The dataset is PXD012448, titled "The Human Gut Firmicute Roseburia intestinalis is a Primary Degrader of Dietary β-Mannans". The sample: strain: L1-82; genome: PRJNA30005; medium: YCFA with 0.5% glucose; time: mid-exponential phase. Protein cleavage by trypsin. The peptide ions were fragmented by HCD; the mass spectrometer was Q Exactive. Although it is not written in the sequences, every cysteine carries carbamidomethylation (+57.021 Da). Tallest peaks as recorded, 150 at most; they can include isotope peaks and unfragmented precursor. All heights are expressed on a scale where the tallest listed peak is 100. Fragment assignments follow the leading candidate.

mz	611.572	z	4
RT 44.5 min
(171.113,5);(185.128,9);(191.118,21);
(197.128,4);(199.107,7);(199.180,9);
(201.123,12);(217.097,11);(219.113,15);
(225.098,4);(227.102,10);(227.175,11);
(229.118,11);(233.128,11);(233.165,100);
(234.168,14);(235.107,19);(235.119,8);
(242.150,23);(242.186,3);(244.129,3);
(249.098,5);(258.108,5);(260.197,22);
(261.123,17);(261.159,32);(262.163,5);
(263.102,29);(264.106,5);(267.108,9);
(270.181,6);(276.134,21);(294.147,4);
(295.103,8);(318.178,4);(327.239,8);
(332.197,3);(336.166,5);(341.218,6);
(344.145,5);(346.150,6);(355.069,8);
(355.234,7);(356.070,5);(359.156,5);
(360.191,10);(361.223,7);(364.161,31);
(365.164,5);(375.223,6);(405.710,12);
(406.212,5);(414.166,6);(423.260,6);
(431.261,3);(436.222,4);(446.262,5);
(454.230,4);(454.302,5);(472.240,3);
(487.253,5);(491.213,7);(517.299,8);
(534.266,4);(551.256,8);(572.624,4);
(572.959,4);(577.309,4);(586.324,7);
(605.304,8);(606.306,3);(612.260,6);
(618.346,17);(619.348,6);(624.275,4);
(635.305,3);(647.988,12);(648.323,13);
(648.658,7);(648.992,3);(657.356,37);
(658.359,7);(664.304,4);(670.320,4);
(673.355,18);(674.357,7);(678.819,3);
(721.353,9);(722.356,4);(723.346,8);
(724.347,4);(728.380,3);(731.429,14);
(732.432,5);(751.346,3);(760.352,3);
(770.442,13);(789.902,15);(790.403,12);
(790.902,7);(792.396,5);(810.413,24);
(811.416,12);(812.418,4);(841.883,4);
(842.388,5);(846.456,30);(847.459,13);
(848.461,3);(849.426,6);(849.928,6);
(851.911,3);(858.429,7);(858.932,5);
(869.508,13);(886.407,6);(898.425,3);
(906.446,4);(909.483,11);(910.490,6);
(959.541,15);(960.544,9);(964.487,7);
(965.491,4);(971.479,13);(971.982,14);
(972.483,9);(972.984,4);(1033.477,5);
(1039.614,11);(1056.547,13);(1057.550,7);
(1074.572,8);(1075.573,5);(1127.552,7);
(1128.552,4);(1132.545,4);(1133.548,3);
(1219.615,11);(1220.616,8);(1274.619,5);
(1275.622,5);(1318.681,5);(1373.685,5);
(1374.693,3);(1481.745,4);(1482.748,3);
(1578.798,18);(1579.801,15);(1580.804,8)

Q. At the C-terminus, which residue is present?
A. K = lysine.

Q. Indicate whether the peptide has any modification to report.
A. The answer is no.

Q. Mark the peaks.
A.
y_2 +LK	260.197
y_3 +Y	423.260
y_4 +Y	586.324
y_5 +S	673.355
y_6 +H	810.413
y_6^2	405.710
y_7 +V	909.483
y_8 +F	1056.547
y_9 +Y	1219.615
y_10 +V	1318.681
y_11 +Y	1481.745
y_12 +P	1578.798
y_12^2	789.902
y_13^2 +H	858.429
y_13^3	572.624
y_15^2 +PE	971.479
y_15^3	647.988
b_2 +LF	261.159
b_3 +A	332.197
y_2-H2O	242.186
y_6-H2O	792.396
y_13-H2O^2	849.426
a_2	233.165
int. FAG	276.134
int. PEH-H2O	346.150
int. PYV	360.191
int. PEH	364.161
int. SYY	414.166
int. PEHPY	624.275
int. PYVYF	670.320
int. PEHPYV	723.346
a_2+i	234.168
b_2+i	262.163
int. PEH+i	365.164
y_6^2+i	406.212
y_13^3+i	572.959
y_15^3+i	648.323
y_15^3+2i	648.658
y_15^3+3i	648.992
y_5+i	674.357
int. PEHPYV+i	724.347
y_12^2+i	790.403
y_12^2+2i	790.902
y_6+i	811.416
y_6+2i	812.418
y_13-H2O^2+i	849.928
y_13^2+i	858.932
y_7+i	910.490
y_15^2+i	971.982
y_15^2+2i	972.483
y_15^2+3i	972.984
y_8+i	1057.550
y_9+i	1220.616
y_11+i	1482.748
y_12+i	1579.801
y_12+2i	1580.804

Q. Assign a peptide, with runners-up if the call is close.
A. LFAGLPEHPYVYFVHSYYLK
Chance of being right: 99%
Likely interfering peptide: AIGLVIPELNGK, charge 2, m/z 612.37; its peaks: b_2 185.128, b_3 242.150, y_3 318.178, b_4 355.234, y_4 431.261, b_5 454.302, y_6 657.356, y_7 770.442, y_8 869.508, y_10 1039.614